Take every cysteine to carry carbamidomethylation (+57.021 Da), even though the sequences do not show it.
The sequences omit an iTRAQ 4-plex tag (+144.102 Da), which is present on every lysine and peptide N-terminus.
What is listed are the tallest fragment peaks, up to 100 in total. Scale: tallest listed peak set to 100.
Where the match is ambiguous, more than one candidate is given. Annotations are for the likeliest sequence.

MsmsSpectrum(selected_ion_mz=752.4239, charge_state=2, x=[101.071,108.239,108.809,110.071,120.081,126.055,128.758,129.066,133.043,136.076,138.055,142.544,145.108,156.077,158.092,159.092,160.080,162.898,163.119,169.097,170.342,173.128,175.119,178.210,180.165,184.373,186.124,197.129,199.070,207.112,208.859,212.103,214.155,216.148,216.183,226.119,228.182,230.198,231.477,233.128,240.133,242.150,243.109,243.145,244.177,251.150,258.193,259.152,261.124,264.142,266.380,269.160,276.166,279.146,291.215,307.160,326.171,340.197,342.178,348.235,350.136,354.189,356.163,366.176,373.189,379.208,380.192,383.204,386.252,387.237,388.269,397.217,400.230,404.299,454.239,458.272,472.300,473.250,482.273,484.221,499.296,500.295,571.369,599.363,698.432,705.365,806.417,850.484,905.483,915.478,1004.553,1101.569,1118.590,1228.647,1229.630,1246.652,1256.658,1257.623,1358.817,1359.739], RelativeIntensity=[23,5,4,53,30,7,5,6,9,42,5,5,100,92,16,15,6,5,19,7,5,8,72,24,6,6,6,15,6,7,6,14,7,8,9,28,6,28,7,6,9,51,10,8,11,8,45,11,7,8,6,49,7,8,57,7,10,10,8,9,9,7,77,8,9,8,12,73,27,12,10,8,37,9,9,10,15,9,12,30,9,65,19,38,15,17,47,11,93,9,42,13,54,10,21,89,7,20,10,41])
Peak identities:
- 175.119: y1
- 400.230: y3
- 705.365: y6
- 806.417: y7
- 905.483: y8
- 1004.553: y9
- 1118.590: y10
- 1246.652: y11
- 258.193: b1
- 386.252: b2
- 500.295: b3
- 599.363: b4
- 698.432: b5
- 158.092: y1-NH3
- 383.204: y3-NH3
- 454.239: y4-NH3
- 1101.569: y10-NH3
- 1228.647: y11-H2O
- 1229.630: y11-NH3
- 230.198: a1
- 472.300: a3
- 571.369: a4
- 169.097: internal-AP
- 226.119: internal-PQ
- 243.109: internal-QN
- 342.178: internal-QNV
- 101.071: Q immonium
- 120.081: F immonium
- 145.108: whole tag
Sequences that fit:
1. IQNVVTSFAPQR | 99%
Modified residues: only the fixed ones
Error: +0.4 ppm
Intensity explained: 50%
Bond coverage: 8 of 11
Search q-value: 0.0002
Protein match: Laminin subunit beta-2 (Lamb2, Q61292)
Residues whose order the peaks leave open: S7-A9, P10-Q11

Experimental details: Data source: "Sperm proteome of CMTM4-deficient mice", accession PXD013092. Species: Mus musculus. Sample conditions: material: sperm; itraq mix: Cmtm4 knockout and wild type. The proteins had been digested by trypsin. Mass spectrometer: Q Exactive.